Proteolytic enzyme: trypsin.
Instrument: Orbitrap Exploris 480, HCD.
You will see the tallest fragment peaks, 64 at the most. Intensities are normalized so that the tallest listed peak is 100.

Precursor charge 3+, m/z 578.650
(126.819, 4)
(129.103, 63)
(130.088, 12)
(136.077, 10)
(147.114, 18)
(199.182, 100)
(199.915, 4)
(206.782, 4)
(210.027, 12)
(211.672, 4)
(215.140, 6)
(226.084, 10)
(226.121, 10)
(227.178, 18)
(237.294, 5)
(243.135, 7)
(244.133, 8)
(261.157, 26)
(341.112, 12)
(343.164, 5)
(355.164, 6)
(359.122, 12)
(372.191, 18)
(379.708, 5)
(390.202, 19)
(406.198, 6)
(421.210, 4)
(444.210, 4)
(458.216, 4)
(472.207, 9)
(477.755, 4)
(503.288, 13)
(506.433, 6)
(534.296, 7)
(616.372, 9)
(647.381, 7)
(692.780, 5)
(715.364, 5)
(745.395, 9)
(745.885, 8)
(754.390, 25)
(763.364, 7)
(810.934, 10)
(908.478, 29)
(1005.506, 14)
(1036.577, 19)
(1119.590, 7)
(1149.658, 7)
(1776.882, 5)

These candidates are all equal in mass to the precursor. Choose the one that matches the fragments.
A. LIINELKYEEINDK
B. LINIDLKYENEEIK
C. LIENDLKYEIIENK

Best fit: C

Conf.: 0.99
Peak identities:
a2: 199.182
y1-H2O: 129.103
y7: 908.478
y2: 261.157
y12++: 754.390
y3: 390.202
y8: 1036.577
b2: 227.178
y3-H2O: 372.191
y1: 147.114
y4: 503.288
y1-NH3: 130.088
internal END: 359.122
internal END-H2O: 341.112
Y immonium: 136.077
y13++: 810.934
y5: 616.372
y12-H2O++: 745.395
internal IEND: 472.207
y2-NH3: 244.133
y12-NH3++: 745.885
internal LKYE: 534.296
internal IE: 243.135
y9: 1149.658
internal YEI: 406.198
internal IE-CO: 215.140
internal NDL: 343.164
internal KYE: 421.210